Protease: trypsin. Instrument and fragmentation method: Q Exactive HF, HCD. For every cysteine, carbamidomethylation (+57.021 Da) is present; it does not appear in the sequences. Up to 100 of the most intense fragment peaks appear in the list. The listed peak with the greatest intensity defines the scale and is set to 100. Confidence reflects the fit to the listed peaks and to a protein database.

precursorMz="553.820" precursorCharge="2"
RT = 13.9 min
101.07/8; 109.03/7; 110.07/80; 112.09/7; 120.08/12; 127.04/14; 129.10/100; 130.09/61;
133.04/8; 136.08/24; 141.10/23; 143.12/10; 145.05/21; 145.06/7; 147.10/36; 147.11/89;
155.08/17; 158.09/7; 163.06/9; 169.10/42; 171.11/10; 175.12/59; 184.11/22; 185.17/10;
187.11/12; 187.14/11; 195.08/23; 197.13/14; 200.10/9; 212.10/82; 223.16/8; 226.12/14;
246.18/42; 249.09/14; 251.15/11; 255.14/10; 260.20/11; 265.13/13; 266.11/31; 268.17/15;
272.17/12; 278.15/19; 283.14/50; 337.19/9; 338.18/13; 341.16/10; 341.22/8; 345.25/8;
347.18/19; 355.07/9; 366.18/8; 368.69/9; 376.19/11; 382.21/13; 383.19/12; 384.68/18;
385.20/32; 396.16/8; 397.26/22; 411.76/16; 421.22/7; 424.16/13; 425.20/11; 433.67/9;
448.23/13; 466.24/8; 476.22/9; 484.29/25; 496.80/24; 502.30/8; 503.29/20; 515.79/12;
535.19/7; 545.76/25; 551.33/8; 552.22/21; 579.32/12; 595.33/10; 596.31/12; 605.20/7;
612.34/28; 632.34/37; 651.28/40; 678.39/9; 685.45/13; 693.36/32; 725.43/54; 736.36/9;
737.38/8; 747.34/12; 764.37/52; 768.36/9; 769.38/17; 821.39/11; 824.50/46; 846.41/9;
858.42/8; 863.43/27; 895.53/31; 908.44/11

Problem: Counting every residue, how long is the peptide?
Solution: It has 10 residues.

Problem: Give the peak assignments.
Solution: imm. Q at 101.07 | imm. H at 110.07 | y1-H2O at 129.10 | y1-NH3 at 130.09 | y1 at 147.11 | a2 at 184.11 | b2-NH3 at 195.08 | b2 at 212.10 | a3 at 255.14 | y2 at 260.20 | b3-H2O at 265.13 | b3-NH3 at 266.11 | PAV internal at 268.17 | b3 at 283.14 | SHL internal at 338.18 | VIQ internal at 341.22 | b4 at 382.21 | y3 at 397.26 | IQSH internal at 466.24 | y4 at 484.29 | y9^2+ at 496.80 | y5-NH3 at 595.33 | y5 at 612.34 | b7-NH3 at 693.36 | y6 at 725.43 | y7 at 824.50 | y8 at 895.53

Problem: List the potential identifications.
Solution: NPAVIQSHLK (99%)
Looks chimeric with: DGNHQVLVVK, 2+, precursor 554.81. Ions: y2 at 246.18 | y3 at 345.25 | b4 at 424.16 | b5 at 552.22 | b6 at 651.28 | b7 at 764.37 | b8 at 863.43